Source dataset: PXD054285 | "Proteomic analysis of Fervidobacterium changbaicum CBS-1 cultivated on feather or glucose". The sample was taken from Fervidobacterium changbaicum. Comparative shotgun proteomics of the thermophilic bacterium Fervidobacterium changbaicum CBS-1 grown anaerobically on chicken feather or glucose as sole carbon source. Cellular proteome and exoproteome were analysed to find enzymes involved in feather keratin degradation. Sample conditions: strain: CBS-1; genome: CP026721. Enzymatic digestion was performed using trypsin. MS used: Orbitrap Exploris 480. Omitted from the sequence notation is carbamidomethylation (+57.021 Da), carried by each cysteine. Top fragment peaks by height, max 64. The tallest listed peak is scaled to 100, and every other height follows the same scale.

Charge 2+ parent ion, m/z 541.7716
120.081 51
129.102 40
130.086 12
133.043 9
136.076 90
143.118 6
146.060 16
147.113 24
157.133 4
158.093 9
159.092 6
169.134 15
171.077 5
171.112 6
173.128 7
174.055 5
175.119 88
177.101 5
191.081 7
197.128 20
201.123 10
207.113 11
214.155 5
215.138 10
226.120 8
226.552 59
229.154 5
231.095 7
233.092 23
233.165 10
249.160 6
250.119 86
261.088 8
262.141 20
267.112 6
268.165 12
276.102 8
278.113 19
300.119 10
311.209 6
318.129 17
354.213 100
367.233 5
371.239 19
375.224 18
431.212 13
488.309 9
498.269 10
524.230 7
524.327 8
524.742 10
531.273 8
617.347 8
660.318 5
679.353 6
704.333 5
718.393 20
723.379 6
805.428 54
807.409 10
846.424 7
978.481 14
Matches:
1) NYSTEILDK (0.60)
2) NYSTELIDK (0.35)
The sequence fits with Ile and with Leu.
Peak identities, taking the likeliest candidate:
120.081 51 ?
129.102 40 y1-H2O+
130.086 12 y1-NH3+
133.043 9 ?
136.076 90 imm Y
143.118 6 ?
146.060 16 ?
147.113 24 y1+
157.133 4 ?
158.093 9 ?
159.092 6 ?
169.134 15 ?
171.077 5 ?
171.112 6 ?
173.128 7 ?
174.055 5 ?
175.119 88 ?
177.101 5 ?
191.081 7 ?
197.128 20 ?
201.123 10 ?
207.113 11 ?
214.155 5 ?
215.138 10 ?
226.120 8 ?
226.552 59 ?
229.154 5 ?
231.095 7 ?
233.092 23 ?
233.165 10 ?
249.160 6 ?
250.119 86 a2+
261.088 8 b2-NH3+
262.141 20 y2+
267.112 6 ?
268.165 12 ?
276.102 8 ?
278.113 19 b2+
300.119 10 internal STE-H2O
311.209 6 ?
318.129 17 internal STE
354.213 100 ?
367.233 5 ?
371.239 19 ?
375.224 18 y3+
431.212 13 internal STEI
488.309 9 y4+
498.269 10 ?
524.230 7 ?
524.327 8 ?
524.742 10 ?
531.273 8 ?
617.347 8 y5+
660.318 5 ?
679.353 6 ?
704.333 5 ?
718.393 20 y6+
723.379 6 ?
805.428 54 y7+
807.409 10 ?
846.424 7 ?
978.481 14 ?